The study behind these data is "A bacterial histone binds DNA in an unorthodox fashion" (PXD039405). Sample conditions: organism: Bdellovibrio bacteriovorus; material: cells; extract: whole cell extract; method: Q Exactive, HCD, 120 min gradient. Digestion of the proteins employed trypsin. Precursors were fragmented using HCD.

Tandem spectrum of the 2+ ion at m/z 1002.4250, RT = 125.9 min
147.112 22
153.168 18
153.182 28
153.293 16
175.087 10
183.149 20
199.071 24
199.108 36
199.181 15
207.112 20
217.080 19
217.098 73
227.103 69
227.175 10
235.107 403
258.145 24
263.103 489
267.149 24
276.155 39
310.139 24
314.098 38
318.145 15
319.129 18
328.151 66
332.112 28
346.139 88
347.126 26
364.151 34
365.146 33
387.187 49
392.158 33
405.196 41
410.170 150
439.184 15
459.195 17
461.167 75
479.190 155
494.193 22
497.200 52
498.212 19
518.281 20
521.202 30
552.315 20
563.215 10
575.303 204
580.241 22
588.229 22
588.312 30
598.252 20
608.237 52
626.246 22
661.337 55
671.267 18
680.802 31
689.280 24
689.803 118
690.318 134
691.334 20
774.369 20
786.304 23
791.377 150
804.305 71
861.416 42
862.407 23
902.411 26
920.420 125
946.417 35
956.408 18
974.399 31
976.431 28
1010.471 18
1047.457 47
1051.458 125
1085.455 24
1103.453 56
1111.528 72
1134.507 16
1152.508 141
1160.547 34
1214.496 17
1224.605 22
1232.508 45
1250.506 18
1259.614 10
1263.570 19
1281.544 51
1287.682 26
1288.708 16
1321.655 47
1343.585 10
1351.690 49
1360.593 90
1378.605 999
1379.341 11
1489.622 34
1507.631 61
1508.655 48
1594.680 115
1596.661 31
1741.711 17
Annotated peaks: y1+ = 147.112 | y2+ = 276.155 | y3+ = 405.196 | y4+ = 518.281 | y5+ = 575.303 | y7+ = 791.377 | y8+ = 920.420 | y9+ = 1051.458 | y10+ = 1152.508 | y11+ = 1281.544 | y12+ = 1378.605 | y12++ = 689.803 | y13+ = 1507.631 | y14+ = 1594.680 | b2+ = 263.103 | b3+ = 410.170 | b4+ = 497.200 | b5+ = 626.246 | y2-H2O+ = 258.145 | y3-H2O+ = 387.187 | y8-H2O+ = 902.411 | y10-H2O+ = 1134.507 | y12-H2O+ = 1360.593 | y12-H2O++ = 680.802 | y13-H2O+ = 1489.622 | b3-H2O+ = 392.158 | b4-H2O+ = 479.190 | b5-H2O+ = 608.237 | a2+ = 235.107 | a5+ = 598.252 | internal SE-H2O = 199.071 | internal EP-CO = 199.108 | internal SE = 217.080 | internal EP = 227.103 | internal PET-H2O = 310.139 | internal PET = 328.151 | internal FSE-H2O = 346.139 | internal FSE = 364.151 | internal PETME = 588.229 | internal PETMET = 689.280
Candidate: DFFSEPETMETDGLEEK
How sure: 99%
Other possibilities: none close
Mods: none
Calculated mass: 2002.8354 Da
Precursor error: +0.0 ppm
Intensity explained: 70%
Precursor neutral mass: 2002.835 Da
Residues the ladder does not order: D1-F2, T11-D12
Likely interfering peptide: LLTNEGQEIHGPGEGVLVIADSWPGQMR (3+, m/z 1001.84): b2+ = 227.175 | y6+ = 774.369 | y8+ = 976.431 | y10+ = 1160.547 | y11+ = 1259.614